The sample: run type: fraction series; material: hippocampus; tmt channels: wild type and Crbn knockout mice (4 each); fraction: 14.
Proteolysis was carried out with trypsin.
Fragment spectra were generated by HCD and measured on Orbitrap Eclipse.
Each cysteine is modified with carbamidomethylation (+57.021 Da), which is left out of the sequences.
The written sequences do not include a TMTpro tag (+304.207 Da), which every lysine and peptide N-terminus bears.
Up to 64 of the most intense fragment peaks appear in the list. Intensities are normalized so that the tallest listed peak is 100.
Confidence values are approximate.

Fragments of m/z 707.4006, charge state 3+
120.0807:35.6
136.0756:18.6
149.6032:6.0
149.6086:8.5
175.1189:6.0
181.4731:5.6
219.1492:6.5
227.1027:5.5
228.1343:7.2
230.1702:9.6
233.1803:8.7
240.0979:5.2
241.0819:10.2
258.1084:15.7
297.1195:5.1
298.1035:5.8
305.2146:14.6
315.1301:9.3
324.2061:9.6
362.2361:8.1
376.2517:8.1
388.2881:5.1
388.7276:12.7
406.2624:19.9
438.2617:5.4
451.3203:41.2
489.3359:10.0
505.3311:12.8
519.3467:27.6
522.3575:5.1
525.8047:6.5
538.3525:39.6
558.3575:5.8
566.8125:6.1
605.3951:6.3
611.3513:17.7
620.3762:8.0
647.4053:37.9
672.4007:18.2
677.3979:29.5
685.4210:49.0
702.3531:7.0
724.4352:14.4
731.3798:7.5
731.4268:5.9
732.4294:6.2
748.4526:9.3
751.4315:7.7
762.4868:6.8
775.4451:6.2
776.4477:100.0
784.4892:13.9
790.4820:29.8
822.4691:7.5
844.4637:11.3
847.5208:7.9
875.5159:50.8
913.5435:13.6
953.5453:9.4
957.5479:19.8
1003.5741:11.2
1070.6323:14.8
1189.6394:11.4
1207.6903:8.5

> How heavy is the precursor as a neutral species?
2119.180 Da, which is the difference m/z − 1.00728 multiplied by 3.

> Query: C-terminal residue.
K (lysine).

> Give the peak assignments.
451.3203 y1 +K, 538.3525 y2 +S, 685.4210 y3 +F, 784.4892 y4 +V, 406.2624 b1 +T, 519.3467 b2 +L, 647.4053 b3 +Q, 776.4477 b4 +E, 875.5159 b5 +V, 1003.5741 b6 +Q, 1189.6394 b8 +EG, 913.5435 y5-H2O, 748.4526 a4, 847.5208 a5, 228.1343 int VQ, 240.0979 int QE-H2O, 258.1084 int QE, 297.1195 int QEG-H2O, 315.1301 int QEG, 120.0807 imm. F, 305.2146 intact tag

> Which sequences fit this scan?
TLQEVQEGFVFSK, probability 99%

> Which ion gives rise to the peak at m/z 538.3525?
The peak at m/z 538.3525 is the ion y2, which here means the last 2 residues (SK), charge 1+.

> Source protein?
Lysosomal-trafficking regulator (Lyst, P97412, Mus musculus), residues 381 to 393.